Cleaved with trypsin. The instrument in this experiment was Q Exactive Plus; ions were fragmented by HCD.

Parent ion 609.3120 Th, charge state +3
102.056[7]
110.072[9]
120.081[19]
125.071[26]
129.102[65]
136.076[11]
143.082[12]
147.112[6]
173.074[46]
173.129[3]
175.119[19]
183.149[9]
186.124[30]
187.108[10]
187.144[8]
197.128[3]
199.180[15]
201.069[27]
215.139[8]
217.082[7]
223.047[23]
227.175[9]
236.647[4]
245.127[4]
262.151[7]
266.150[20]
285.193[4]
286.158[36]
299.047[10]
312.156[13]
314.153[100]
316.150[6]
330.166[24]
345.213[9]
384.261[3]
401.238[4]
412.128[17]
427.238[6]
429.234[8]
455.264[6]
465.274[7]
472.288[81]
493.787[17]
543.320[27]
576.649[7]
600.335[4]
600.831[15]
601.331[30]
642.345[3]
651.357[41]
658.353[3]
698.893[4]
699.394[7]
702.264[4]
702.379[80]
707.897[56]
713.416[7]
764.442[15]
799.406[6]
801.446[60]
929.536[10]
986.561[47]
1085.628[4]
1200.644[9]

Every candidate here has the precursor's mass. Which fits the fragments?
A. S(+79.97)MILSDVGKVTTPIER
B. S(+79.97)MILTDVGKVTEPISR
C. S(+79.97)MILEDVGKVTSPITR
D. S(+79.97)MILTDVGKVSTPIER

Selected: B, S(+79.97)MILTDVGKVTEPISR. The number of matched b and y ions is 7 for A, 20 for B, 6 for C and 16 for D.

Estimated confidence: 0.99
Peak labels:
175.119,y1
262.151,y2
472.288,y4
236.647,y4++
601.331,y5
702.379,y6
801.446,y7
929.536,y8
465.274,y8++
986.561,y9
493.787,y9++
1085.628,y10
543.320,y10++
1200.644,y11
600.831,y11++
651.357,y12++
707.897,y13++
764.442,y14++
299.047,b2
412.128,b3
245.127,y2-NH3
455.264,y4-NH3
642.345,y12-H2O++
698.893,y13-H2O++
201.069,b2-H3PO4
314.153,b3-H3PO4
427.238,b4-H3PO4
799.406,b8-H3PO4
576.649,parent-H3PO4+++
186.124,internal GK
187.144,internal LT-CO
197.128,internal LT-H2O
199.180,internal IL-CO
215.139,internal LT
217.082,internal TD
227.175,internal IL
285.193,internal VGK
312.156,internal LTD-H2O
316.150,internal TDV
330.166,internal LTD
384.261,internal VGKV
429.234,internal LTDV
102.056,immonium E